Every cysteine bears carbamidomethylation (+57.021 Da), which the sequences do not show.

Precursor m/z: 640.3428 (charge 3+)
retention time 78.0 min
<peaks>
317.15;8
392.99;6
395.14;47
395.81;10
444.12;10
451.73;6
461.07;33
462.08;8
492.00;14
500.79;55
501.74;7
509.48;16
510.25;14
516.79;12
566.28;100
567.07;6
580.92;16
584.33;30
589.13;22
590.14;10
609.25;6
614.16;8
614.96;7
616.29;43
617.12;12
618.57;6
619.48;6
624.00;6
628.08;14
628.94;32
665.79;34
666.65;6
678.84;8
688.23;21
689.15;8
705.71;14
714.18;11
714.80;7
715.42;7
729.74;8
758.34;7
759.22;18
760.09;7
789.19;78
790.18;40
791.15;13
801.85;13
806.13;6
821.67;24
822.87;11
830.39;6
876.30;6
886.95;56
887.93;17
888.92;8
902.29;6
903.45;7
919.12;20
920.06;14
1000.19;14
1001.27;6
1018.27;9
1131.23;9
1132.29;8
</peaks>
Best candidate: IYDLDEGILQAVQGSGIK, probability 99%
Modified residues: none; Elemental formula: C85H139N21O29; Theoretical neutral mass: 1918.0048 Da; Precursor mass error: +0.9 ppm; Neutral mass: 1918.007 Da; Residues the ladder does not order: Y2-G7
Ions assigned: 886.95 [b17(2+)], 500.79 [y10(2+)], 616.29 [b11(2+)], 665.79 [b12(2+)], 461.07 [y5], 589.13 [y6], 688.23 [y7], 919.12 [b8], 759.22 [y8], 580.92 [b10(2+)], 920.06 [b8+i], 801.85 [b15(2+)], 516.79 [b9(2+)], 590.14 [y6+i], 444.12 [y9(2+)], 729.74 [b13(2+)], 689.15 [y7+i], 462.08 [y5+i], 317.15 [y3], 760.09 [y8+i], 758.34 [b14(2+)], 903.45 [y17(2+)], 806.13 [b7], 830.39 [b16(2+)]

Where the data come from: The digesting enzyme was trypsin. MS/MS fragmentation: CID. MS2 resolution: low (0.5 m/z tolerance).